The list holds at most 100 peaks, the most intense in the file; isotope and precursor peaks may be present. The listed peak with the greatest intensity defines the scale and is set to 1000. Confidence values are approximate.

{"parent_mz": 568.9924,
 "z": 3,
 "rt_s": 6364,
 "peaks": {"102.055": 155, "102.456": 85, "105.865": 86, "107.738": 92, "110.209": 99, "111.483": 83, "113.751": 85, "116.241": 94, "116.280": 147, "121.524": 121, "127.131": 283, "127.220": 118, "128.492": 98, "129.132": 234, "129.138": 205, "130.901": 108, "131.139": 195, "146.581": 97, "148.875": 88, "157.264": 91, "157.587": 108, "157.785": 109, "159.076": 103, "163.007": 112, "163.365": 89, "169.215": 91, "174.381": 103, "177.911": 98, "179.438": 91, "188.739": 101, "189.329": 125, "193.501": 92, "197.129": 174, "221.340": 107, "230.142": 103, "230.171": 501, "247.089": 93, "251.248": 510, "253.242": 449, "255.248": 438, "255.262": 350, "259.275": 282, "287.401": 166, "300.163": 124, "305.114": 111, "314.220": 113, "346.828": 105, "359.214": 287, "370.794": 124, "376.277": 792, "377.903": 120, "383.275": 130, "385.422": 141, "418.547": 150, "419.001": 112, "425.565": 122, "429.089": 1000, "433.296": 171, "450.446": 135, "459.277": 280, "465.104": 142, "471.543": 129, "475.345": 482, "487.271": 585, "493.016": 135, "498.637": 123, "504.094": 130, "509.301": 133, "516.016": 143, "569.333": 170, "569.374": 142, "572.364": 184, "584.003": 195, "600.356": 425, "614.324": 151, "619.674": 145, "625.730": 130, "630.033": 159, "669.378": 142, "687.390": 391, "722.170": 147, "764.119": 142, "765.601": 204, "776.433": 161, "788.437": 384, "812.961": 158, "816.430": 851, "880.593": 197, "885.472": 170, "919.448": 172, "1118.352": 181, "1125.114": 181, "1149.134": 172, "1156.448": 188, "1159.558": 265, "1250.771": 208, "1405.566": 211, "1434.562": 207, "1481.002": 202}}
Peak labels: {"376.277": "y1 +K[TMT6plex]", "475.345": "y2 +V", "776.433": "y5 +DDA", "359.214": "b1 +[TMT6plex]-E", "487.271": "b2 +Q", "600.356": "b3 +I", "687.390": "b4 +S", "816.430": "b5 +E", "1159.558": "b8 +IDD", "669.378": "b4-H2O", "459.277": "a2", "572.364": "a3", "788.437": "a5", "102.055": "E immonium", "230.171": "cleaved tag", "127.131": "reporter ion", "129.132": "reporter ion", "129.138": "reporter ion", "131.139": "reporter ion"}
Peptide call: [TMT6plex]-EQISEIDDAVK[TMT6plex], 90%
PTMs: a TMT 6/10/11-plex tag on the N-terminus and a TMT 6/10/11-plex tag on K11
Calculated mass: 1703.9347 Da
Error: +12.1 ppm
Intensity explained: 35%
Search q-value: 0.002
Precursor neutral mass: 1703.955 Da

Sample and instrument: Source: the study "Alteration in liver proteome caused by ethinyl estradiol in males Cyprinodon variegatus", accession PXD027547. Species: Cyprinodon variegatus. Sample conditions: run type: fraction series; material: liver; sex: male; TMT mix: 5 ethinyl estradiol 100 ng/L pools and 5 solvent control (DMSO) pools; time: 7 days exposure. Proteins were proteolysed with trypsin. Instrument: LTQ Orbitrap Elite.